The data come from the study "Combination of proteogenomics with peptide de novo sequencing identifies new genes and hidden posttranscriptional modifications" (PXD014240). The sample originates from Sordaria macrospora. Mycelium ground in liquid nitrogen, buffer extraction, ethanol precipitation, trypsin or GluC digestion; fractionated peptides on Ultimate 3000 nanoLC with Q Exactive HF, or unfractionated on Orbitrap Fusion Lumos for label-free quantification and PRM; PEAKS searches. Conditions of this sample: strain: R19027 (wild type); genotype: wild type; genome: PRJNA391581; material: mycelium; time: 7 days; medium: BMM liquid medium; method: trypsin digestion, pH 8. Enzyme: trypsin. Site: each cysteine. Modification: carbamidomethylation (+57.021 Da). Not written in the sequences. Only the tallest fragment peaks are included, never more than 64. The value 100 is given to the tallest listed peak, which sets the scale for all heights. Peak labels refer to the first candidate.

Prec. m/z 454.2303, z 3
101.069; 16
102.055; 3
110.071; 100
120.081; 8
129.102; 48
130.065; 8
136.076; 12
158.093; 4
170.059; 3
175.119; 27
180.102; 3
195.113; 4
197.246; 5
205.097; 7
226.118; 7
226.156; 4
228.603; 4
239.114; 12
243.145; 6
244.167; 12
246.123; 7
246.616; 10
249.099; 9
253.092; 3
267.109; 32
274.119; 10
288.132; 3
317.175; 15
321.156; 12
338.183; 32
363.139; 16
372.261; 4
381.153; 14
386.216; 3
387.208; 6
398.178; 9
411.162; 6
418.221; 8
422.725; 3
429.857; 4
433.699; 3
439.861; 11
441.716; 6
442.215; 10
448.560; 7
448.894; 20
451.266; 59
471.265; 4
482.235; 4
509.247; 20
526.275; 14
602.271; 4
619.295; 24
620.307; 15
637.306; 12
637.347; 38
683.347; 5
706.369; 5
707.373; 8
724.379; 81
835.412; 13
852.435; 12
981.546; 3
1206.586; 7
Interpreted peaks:
imm E 102.055
imm H 110.071
imm Y 136.076
y1-NH3 158.093
y1 175.119
a2 239.114
int(NK) 243.145
b4-H2O²⁺ 246.123
b4-NH3²⁺ 246.616
b2-H2O 249.099
b2 267.109
int(SW) 274.119
y2-NH3 321.156
y2 338.183
b3-H2O 363.139
b3 381.153
precursor-NH3³⁺ 448.560
y3 451.266
b4 509.247
b5-H2O 619.295
b5 637.306
y4 637.347
y5-H2O 706.369
y5 724.379
y6-NH3 835.412
y6 852.435
y9-NH3 1206.586
Sequences that fit:
1. HENKQSWLYR | high
Modified residues: none
Molecular formula: C61H89N19O17
Theoretical neutral mass: 1359.6684 Da
Precursor mass error: +0.5 ppm
Share of listed intensity explained: 66%
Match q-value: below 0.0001
Taxon: Sordaria macrospora
Neutral mass: 1359.669 Da
Residues whose order the peaks leave open: H1-E2